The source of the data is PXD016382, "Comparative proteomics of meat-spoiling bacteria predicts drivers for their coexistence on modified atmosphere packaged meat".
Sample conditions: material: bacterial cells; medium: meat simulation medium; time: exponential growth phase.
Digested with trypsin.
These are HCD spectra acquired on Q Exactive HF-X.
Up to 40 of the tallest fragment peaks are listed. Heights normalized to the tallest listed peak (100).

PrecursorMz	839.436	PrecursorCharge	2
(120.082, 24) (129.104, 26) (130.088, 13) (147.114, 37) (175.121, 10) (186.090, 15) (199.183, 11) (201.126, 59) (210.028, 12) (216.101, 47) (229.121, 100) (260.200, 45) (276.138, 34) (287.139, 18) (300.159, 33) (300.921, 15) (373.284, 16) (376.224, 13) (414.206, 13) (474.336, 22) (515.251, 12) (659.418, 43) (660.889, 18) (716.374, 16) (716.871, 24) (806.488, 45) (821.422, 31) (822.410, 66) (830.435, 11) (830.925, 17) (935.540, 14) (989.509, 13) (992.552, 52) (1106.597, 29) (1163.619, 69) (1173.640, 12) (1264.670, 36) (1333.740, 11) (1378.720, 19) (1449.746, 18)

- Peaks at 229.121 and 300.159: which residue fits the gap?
  A difference of 71.038 is observed; it matches alanine (A), residue mass 71.037.

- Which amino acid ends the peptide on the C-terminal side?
  Lysine (K).

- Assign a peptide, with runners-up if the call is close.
  1) VEANTGNGEFGQTILK (confidence 99%)

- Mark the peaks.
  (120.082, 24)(Imm-F) (129.104, 26)(y(1)-18) (130.088, 13)(y(1)-17) (147.114, 37)(y(1)) (175.121, 10)(unassigned) (186.090, 15)(int AN) (199.183, 11)(unassigned) (201.126, 59)(a(2)) (210.028, 12)(unassigned) (216.101, 47)(int NT) (229.121, 100)(b(2)) (260.200, 45)(y(2)) (276.138, 34)(unassigned) (287.139, 18)(int ANT) (300.159, 33)(b(3)) (300.921, 15)(unassigned) (373.284, 16)(y(3)) (376.224, 13)(unassigned) (414.206, 13)(b(4)) (474.336, 22)(y(4)) (515.251, 12)(b(5)) (659.418, 43)(y(6)) (660.889, 18)(unassigned) (716.374, 16)(y(14)-18^2) (716.871, 24)(y(14)-17^2) (806.488, 45)(y(7)) (821.422, 31)(unassigned) (822.410, 66)(unassigned) (830.435, 11)(precursor-18^2) (830.925, 17)(precursor-17^2) (935.540, 14)(y(8)) (989.509, 13)(unassigned) (992.552, 52)(y(9)) (1106.597, 29)(y(10)) (1163.619, 69)(y(11)) (1173.640, 12)(unassigned) (1264.670, 36)(y(12)) (1333.740, 11)(unassigned) (1378.720, 19)(y(13)) (1449.746, 18)(y(14))

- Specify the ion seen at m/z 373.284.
  You are looking at y(3) at m/z 373.284, which corresponds to the last 3 residues (ILK), charge 1+.

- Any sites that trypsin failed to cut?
  Count: 0.

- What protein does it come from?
  GMP synthase [glutamine-hydrolyzing] (guaA, A0AB35FZ54, Leuconostoc gelidum), residues 100 to 115.

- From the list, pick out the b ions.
  b2, b3, b4 and b5.